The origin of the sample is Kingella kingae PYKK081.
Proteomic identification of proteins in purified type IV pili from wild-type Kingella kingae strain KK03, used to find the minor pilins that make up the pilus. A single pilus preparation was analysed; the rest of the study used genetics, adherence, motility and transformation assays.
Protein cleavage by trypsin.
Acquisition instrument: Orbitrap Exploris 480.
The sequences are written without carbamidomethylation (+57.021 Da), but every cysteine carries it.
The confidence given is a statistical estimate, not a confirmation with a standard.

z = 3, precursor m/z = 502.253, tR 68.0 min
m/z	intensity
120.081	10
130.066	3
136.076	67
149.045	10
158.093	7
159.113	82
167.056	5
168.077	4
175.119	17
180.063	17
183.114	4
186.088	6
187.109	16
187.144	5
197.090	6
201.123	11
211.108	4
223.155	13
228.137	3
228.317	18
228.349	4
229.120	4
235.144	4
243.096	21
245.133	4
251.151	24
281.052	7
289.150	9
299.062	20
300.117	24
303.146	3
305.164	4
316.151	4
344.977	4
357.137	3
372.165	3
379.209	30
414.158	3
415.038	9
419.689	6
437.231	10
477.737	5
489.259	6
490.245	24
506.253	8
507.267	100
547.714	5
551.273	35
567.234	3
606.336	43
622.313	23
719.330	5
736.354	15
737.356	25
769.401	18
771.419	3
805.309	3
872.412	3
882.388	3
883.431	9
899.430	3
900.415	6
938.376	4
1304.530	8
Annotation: 175.12: y1, 379.21: y3, 507.27: y4, 606.34: y5, 769.40: y6, 883.43: y7, 477.74: y8^2, 251.15: b2, 437.23: b3, 551.27: b4, 622.31: b5, 736.35: b6, 158.09: y1-NH3, 305.16: y2-NH3, 489.26: y4-H2O, 490.25: y4-NH3, 303.15: b5-NH3^2, 719.33: b6-NH3, 882.39: b7-NH3, 223.16: a2, 186.09: NA internal, 372.17: WNA internal, 120.08: immonium F, 136.08: immonium Y
Matches:
1) HLWNANYVQGFR | 0.99
PTMs: none
Molecular formula: C70H97N21O17
Matched intensity: 56%
Bond coverage: 9 of 11
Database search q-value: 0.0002
Source protein: Opacity protein and related surface antigens (NCTC10529_00437, A0AAX2J1R3)
Position in protein: 91-102
Precursor neutral mass: 1503.737 Da
Stretches of unproven order: H1-L2, G10-F11